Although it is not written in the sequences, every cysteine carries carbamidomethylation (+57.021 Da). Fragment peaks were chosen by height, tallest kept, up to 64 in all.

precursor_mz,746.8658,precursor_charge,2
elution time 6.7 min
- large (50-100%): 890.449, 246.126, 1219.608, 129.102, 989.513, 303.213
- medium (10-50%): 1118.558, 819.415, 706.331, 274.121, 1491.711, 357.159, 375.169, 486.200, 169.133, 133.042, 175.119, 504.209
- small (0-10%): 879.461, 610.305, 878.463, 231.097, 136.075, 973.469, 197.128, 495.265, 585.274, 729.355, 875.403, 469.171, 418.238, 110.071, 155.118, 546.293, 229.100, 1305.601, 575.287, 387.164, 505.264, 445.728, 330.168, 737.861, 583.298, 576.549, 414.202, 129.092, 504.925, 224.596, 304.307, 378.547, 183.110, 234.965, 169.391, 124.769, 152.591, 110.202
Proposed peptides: {"CLTEVALCQDKR": 0.99}
Modifications: only the fixed ones; Matched intensity: 73%; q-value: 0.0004; Precursor neutral mass: 1491.717 Da; Order not shown by the fragments: C1-L2
Fragment annotation: y7 = 890.449, a2 = 246.126, y10 = 1219.608, y8 = 989.513, y2 = 303.213, y9 = 1118.558, y6 = 819.415, y5 = 706.331, b2 = 274.121, b3-H2O = 357.159, b3 = 375.169, b4-H2O = 486.200, a1 = 133.042, y1 = 175.119, b4 = 504.209, y10++ = 610.305, internal TE = 231.097, y8++ = 495.265, b5-H2O = 585.274, y3 = 418.238, y4 = 546.293, y7++ = 445.728, internal TEV = 330.168, precursor-H2O++ = 737.861

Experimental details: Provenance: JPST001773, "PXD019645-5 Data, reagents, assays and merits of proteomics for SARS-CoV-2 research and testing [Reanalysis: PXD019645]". Protease: trypsin. Instrument: Orbitrap Fusion Lumos.